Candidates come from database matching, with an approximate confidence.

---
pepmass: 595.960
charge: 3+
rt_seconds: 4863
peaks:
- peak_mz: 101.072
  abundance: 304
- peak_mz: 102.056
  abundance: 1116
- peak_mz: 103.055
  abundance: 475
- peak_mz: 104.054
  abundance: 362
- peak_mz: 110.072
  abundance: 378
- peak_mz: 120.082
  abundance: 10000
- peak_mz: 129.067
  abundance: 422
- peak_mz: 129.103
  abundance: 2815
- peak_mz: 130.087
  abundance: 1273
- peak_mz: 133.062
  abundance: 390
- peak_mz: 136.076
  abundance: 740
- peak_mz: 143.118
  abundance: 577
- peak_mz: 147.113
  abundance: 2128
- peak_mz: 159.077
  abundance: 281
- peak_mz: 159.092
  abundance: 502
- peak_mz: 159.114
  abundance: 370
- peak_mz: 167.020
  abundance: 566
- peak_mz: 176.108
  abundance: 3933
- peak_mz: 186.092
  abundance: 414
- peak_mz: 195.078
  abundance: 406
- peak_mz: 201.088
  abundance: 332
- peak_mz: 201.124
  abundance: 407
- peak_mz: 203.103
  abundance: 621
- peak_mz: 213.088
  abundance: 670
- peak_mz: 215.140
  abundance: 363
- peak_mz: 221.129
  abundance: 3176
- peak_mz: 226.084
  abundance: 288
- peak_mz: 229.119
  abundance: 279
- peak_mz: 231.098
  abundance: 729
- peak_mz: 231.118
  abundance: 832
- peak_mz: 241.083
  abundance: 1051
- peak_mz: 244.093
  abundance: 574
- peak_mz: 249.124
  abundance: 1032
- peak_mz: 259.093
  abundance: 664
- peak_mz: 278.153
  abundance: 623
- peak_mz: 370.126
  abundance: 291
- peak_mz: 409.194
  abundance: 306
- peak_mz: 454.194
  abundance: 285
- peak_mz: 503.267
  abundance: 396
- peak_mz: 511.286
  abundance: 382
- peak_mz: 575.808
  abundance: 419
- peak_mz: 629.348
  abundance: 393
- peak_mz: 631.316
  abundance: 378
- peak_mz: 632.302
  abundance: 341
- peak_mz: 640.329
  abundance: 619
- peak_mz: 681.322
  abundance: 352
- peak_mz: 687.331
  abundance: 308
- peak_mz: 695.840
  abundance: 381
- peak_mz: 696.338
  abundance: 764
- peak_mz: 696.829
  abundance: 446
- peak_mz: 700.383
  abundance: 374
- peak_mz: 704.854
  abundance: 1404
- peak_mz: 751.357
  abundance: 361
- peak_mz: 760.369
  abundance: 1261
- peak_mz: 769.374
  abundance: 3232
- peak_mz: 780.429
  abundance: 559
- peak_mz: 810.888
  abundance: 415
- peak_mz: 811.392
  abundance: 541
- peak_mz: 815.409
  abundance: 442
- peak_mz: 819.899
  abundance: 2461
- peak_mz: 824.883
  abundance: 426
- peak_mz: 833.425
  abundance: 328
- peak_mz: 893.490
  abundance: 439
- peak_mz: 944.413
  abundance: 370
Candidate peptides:
  FTEEEEQLSRKMMK, 0.99
PTMs: none | Theoretical neutral mass: 1784.8437 Da | Share of listed intensity explained: 69% | Cleavages seen: 10 of 13 | Protein: Cocaine esterase (CES2, O00748) | Location: 476-489 | Species: Homo sapiens
Fragment matches: 147.113 y1 | 278.153 y2 | 409.194 y3 | 780.429 y6 | 511.286 y8^2 | 575.808 y9^2 | 640.329 y10^2 | 704.854 y11^2 | 769.374 y12^2 | 819.899 y13^2 | 249.124 b2 | 129.103 y1-H2O | 130.087 y1-NH3 | 631.316 y10-H2O^2 | 695.840 y11-H2O^2 | 696.338 y11-NH3^2 | 760.369 y12-H2O^2 | 810.888 y13-H2O^2 | 811.392 y13-NH3^2 | 221.129 a2 | 201.124 internal LS | 203.103 internal TE-CO | 213.088 internal TE-H2O | 231.098 internal TE | 241.083 internal EE-H2O | 259.093 internal EE | 101.072 Q immonium | 102.056 E immonium | 104.054 M immonium | 120.082 F immonium

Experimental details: Sample source (organism): Homo sapiens. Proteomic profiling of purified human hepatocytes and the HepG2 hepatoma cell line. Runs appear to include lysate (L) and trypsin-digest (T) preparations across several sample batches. Conditions of this sample: method: Q Exactive, LC-MS/MS. Digest: trypsin. Ions fragmented via HCD.